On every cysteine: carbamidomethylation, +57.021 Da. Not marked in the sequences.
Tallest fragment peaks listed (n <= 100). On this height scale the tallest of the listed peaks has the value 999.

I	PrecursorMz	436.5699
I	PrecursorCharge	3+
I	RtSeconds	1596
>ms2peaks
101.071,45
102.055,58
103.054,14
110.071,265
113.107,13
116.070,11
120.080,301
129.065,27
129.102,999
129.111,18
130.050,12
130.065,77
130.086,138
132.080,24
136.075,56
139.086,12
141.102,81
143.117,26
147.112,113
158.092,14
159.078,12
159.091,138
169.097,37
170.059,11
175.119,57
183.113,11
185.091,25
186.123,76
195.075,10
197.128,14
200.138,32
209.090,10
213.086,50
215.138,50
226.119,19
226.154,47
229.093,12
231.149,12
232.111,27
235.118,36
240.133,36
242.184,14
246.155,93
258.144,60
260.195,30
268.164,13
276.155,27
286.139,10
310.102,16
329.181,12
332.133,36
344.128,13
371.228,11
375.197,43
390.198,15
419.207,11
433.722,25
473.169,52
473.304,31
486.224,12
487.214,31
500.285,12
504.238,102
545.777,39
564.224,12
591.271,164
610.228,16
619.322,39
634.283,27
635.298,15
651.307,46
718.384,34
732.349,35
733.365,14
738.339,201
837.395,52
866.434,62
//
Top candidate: AKEIKFSEEAR - 98%
Mods: none; Chemical formula: C57H94N16O19; Calculated mass: 1306.6881 Da; Bonds covered: 9 of 10; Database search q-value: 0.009; Organism: Bacillus subtilis; Neutral mass: 1306.688 Da; Order taken from the database: A1-K2
Peak annotations: {"y1": 175.119, "y2": 246.155, "y3": 375.197, "y4": 504.238, "y5": 591.271, "y6": 738.339, "y7": 866.434, "y7^2": 433.722, "b2": 200.138, "b3": 329.181, "y1-17": 158.092, "y4-18": 486.224, "y4-17": 487.214, "y9-18^2": 545.777, "b2-17": 183.113, "internal KEI": 371.228, "immonium E": 102.055, "immonium F": 120.080}

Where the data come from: The sample comes from Bacillus subtilis subsp. subtilis str. 168. Experimental condition: strain: 168 trp+; material: cells (intracellular proteins); extract: Lys-C digest; method: Q Exactive, HCD. The experiment used HCD for fragmentation.